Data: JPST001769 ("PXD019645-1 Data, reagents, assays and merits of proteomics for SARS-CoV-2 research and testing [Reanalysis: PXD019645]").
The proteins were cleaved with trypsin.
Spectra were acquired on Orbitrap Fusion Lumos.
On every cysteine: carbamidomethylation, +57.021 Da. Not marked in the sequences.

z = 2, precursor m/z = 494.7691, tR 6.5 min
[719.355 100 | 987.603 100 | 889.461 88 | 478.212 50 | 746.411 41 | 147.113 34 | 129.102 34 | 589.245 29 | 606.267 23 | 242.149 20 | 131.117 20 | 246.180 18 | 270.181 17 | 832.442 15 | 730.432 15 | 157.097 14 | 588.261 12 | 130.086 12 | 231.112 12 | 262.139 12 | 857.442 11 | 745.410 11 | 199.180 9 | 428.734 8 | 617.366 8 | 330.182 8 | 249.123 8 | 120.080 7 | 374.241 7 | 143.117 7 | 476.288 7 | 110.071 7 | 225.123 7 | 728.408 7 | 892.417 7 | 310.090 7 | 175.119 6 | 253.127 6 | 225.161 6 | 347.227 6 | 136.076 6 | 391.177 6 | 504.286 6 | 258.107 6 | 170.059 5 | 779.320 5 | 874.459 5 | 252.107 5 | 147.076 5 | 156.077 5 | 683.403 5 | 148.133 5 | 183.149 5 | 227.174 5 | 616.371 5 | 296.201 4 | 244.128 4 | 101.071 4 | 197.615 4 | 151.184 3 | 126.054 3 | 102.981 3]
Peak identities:
* 147.113 = y1
* 262.139 = y2
* 391.177 = y3
* 478.212 = y4
* 606.267 = y5
* 719.355 = y6
* 832.442 = y7
* 889.461 = y8
* 157.097 = b2
* 270.181 = b3
* 130.086 = y1-NH3
* 244.128 = y2-H2O
* 588.261 = y5-H2O
* 589.245 = y5-NH3
* 129.102 = a2
* 199.180 = internal IL-CO
* 227.174 = internal IL
* 242.149 = internal LQ
* 101.071 = imm Q
Rank 1: VGILQSEDK
Match confidence: 99%
PTMs: none
Monoisotopic mass: 987.5237 Da
Intensity explained: 53%
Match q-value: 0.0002
Measured neutral mass: 987.524 Da
Residues whose order the peaks leave open: none